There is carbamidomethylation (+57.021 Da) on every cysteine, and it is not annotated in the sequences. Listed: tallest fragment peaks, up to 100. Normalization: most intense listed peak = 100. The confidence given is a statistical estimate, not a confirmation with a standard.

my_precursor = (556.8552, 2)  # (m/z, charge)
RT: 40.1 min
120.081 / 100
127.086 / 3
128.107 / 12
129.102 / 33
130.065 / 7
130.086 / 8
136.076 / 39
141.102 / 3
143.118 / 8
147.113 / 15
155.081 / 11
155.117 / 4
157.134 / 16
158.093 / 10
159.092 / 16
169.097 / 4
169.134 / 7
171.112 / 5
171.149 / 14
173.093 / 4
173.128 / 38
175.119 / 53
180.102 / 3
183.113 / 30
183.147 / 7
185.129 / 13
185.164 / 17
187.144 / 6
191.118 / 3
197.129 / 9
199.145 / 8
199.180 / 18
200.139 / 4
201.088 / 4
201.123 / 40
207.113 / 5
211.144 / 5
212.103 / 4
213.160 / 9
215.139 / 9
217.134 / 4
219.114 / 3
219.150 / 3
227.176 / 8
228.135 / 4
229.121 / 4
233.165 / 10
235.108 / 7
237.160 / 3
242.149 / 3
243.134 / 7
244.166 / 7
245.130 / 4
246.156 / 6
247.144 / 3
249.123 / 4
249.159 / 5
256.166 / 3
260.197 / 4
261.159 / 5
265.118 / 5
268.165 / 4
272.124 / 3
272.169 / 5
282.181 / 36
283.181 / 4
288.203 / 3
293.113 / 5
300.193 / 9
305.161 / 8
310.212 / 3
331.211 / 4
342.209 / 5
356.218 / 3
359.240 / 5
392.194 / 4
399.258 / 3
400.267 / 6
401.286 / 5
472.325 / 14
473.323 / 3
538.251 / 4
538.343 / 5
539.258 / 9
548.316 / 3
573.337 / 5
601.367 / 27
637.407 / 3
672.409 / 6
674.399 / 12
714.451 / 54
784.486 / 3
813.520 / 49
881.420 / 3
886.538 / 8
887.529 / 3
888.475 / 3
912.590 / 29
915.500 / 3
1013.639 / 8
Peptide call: VTVVIELLAR
Certainty: secure
Elemental formula: C51H93N13O14
Explained intensity: 39%
Residues whose order the peaks leave open: none
Peak annotations:
158.09: y1-NH3
173.13: a2
175.12: y1
183.11: b2-H2O
201.12: b2
246.16: y2
282.18: b3-H2O
300.19: b3
356.22: int. IEL
359.24: y3
399.26: b4
472.33: y4
601.37: y5
714.45: y6
813.52: y7
912.59: y8
1013.64: y9

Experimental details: The digesting enzyme was trypsin. MS instrument: Q Exactive HF | fragmentation: HCD.